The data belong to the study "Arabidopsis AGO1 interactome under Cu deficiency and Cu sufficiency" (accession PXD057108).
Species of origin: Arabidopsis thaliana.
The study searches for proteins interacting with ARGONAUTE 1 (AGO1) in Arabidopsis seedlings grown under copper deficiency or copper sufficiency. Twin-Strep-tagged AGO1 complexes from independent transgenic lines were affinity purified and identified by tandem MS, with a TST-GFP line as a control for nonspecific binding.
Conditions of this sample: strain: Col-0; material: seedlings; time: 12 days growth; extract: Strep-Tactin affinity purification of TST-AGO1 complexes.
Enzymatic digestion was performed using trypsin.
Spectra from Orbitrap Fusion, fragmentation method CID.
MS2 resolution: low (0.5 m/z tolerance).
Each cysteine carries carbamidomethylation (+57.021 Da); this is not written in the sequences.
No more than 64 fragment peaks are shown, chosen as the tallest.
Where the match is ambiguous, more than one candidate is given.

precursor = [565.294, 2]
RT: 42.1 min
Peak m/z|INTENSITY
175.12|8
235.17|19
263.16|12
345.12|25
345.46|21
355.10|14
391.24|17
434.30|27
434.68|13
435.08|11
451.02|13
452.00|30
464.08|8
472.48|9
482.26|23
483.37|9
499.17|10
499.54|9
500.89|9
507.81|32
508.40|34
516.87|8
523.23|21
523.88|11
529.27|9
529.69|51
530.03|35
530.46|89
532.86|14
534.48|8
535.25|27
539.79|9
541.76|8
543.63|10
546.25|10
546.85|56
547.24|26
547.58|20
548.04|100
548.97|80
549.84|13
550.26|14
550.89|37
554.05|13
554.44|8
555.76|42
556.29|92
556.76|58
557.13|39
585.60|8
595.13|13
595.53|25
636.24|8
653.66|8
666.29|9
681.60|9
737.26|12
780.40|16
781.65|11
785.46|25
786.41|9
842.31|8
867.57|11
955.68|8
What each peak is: y1 at 175.12, a2 at 235.17, b2 at 263.16, y3 at 345.12, y8++ at 434.30, b4 at 464.08, y4 at 482.26, y4 isotope at 483.37, y9++ at 507.81, b5 at 535.25, parent-H2O++ at 556.29, y5 at 595.53, y6 at 666.29, y7 at 780.40, b7 at 785.46, b7 isotope at 786.41, b8 at 842.31, y8 at 867.57, b9 at 955.68
What it could be: {"DFSNALHGLR": "99%"}
Modified residues: none
Chemical formula: C49H76N16O15
Calculated mass: 1128.5676 Da
Matched intensity: 27%
Backbone bonds with an ion: 9 of 9
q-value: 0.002
Neutral mass: 1128.573 Da
Order not fixed by the main ion series: none